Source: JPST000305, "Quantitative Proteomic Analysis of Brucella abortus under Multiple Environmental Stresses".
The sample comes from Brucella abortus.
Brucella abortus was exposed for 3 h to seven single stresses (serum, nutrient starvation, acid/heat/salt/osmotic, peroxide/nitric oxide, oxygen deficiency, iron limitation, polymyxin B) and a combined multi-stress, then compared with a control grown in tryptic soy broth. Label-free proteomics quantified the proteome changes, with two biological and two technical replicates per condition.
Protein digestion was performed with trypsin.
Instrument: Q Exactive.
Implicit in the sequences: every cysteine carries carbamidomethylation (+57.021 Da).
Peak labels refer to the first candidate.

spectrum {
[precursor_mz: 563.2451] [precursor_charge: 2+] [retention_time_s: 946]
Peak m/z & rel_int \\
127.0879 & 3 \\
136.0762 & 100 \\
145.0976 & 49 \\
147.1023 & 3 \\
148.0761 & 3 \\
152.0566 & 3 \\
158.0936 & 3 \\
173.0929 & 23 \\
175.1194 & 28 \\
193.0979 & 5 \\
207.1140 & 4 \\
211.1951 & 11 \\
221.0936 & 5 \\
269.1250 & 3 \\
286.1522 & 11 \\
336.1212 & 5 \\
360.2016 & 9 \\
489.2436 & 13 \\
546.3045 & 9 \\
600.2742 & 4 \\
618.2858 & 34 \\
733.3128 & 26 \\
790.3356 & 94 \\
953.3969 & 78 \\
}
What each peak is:
mz,ion
175.1194,y1 +R
360.2016,y3 +NA
489.2436,y4 +E
618.2858,y5 +E
733.3128,y6 +D
790.3356,y7 +G
953.3969,y8 +Y
173.0929,b2 +TA
158.0936,y1-NH3
600.2742,y5-H2O
145.0976,a2
193.0979,internal YG-CO
221.0936,internal YG
336.1212,internal YGD
136.0762,immonium Y
Candidate peptides:
  TAYGDEENAR (0.99)
Modifications: none | Molecular formula: C45H68N14O20 | Precursor mass error: +2.0 ppm | Explained intensity: 91% | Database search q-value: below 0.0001 | Protein match: Hypothetical oxidoreductase (BruAb2_0263, Q579I6) | Neutral mass: 1124.476 Da | Residues whose order the peaks leave open: T1-A2, N8-A9